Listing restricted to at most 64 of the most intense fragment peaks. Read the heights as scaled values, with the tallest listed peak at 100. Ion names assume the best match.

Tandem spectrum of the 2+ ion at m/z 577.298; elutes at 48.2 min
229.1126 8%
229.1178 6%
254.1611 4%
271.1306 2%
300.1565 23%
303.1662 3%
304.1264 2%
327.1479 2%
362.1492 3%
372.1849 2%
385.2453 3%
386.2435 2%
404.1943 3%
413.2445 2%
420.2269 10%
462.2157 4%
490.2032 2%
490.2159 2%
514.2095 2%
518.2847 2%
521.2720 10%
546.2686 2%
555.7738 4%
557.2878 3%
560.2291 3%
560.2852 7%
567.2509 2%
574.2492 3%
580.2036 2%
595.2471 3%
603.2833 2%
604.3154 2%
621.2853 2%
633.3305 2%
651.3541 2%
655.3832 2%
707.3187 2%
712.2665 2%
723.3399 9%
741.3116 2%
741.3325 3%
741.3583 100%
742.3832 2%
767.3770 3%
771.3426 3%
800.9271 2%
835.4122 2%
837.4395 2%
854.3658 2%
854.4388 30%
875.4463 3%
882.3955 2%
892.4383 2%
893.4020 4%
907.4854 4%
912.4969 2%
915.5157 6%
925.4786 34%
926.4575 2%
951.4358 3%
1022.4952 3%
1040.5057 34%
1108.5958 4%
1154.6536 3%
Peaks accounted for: b2 = 229.1178 | b3 = 300.1565 | a4 = 385.2453 | b4 = 413.2445 | y3 = 420.2269 | y4 = 521.2720 | y5-H2O = 560.2852 | b6 = 633.3305 | y6-H2O = 723.3399 | y6 = 741.3583 | y7 = 854.4388 | y8-H2O = 907.4854 | y8 = 925.4786 | y9-H2O = 1022.4952 | y9 = 1040.5057
Rank 1: LDALYGTWSK
Confidence: 99%
Modified residues: none; Theoretical neutral mass: 1152.5815 Da; Matched intensity: 67%; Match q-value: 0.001; Observed mass: 1152.581 Da

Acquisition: Biological source: Adineta vaga. The sample: material: whole animal soluble protein extract. Proteins were proteolysed with trypsin. Tandem mass spectra were obtained on timsTOF Pro.